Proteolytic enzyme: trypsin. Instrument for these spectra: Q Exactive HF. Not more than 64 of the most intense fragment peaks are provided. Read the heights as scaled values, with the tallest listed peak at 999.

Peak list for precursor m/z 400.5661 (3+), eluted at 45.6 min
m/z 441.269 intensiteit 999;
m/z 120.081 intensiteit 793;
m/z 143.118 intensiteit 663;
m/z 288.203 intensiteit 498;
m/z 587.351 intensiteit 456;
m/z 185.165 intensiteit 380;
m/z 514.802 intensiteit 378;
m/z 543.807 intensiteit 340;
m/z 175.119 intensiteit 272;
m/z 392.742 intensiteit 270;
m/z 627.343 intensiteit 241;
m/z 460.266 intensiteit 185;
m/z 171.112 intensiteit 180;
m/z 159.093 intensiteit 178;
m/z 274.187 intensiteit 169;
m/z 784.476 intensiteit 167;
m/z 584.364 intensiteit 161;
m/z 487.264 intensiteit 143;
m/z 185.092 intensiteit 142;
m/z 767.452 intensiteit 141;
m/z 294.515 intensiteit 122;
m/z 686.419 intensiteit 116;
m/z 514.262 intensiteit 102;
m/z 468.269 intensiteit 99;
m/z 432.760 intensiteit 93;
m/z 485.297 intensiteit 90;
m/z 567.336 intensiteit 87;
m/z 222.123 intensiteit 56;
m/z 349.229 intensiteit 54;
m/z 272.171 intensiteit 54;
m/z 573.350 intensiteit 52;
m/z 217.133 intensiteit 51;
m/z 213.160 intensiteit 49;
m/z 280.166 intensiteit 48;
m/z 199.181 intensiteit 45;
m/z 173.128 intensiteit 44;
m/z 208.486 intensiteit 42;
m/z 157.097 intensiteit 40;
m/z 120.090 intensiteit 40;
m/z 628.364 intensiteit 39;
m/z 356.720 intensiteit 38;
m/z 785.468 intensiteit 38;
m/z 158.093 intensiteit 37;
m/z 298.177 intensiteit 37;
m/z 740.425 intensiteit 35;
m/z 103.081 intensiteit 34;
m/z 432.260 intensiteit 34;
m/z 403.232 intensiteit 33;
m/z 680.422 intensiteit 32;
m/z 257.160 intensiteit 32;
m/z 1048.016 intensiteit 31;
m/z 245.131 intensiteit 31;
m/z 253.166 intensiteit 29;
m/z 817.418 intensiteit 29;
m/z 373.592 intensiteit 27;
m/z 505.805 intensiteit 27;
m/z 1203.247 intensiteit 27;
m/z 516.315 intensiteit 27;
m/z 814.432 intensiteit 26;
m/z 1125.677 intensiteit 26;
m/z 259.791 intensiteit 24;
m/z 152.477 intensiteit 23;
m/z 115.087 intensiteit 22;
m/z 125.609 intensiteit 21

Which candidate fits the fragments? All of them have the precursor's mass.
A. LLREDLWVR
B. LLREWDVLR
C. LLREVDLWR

A, that is, LLREDLWVR. Number of matched b and y ions: 9 for A, 5 for B and 4 for C.

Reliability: 0.90
Fragment ions: y1-NH3+ 158.093, imm W 159.093, y1+ 175.119, a2+ 199.181, y3-NH3++ 222.123, y2-NH3+ 257.160, y2+ 274.187, y3+ 460.266, y7++ 487.264, internal-LRED 514.262, y8++ 543.807, y4+ 573.350, b5+ 627.343, b6+ 740.425, y6+ 817.418